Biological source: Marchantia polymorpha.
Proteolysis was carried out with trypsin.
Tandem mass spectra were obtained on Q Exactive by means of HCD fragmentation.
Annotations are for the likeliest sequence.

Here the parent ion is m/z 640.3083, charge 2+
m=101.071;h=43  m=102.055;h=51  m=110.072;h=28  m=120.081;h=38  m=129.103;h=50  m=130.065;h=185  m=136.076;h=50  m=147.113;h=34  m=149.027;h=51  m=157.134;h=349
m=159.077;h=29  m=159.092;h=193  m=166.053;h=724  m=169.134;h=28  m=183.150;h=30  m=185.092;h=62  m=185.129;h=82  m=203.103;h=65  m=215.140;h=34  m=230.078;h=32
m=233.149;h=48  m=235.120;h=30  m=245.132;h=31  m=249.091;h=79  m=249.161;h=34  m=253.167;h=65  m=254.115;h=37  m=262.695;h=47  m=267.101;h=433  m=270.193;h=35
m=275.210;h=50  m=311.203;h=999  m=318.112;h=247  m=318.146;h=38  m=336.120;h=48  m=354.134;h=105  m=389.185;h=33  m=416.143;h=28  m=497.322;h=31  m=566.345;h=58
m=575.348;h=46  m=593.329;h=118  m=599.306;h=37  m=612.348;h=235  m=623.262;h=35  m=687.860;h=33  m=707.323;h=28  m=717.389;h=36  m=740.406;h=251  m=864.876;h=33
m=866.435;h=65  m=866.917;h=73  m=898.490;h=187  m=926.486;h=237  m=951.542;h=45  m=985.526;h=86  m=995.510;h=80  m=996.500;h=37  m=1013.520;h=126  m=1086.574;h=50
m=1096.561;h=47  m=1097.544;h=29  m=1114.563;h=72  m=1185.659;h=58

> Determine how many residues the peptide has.
The peptide has 10 residues.

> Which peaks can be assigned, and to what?
166.053 (y1) | 267.101 (y2) | 354.134 (y3) | 270.193 (b2) | 497.322 (b4) | 612.348 (b5) | 740.406 (b6) | 926.486 (b7) | 1013.520 (b8) | 1114.563 (b9) | 102.055 (y1-CH4SO) | 203.103 (y2-CH4SO) | 249.091 (y2-H2O) | 336.120 (y3-H2O) | 253.167 (b2-NH3) | 995.510 (b8-H2O) | 996.500 (b8-NH3) | 1096.561 (b9-H2O) | 1097.544 (b9-NH3) | 898.490 (a7) | 985.526 (a8) | 1086.574 (a9) | 230.078 (int. ND) | 101.071 (imm. Q) | 159.092 (imm. W)

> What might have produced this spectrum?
{"IRLNDQWSTM[Oxidation]": "99%"}

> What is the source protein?
ATP synthase epsilon chain, chloroplastic (atpE, P06285), residues 50 to 59.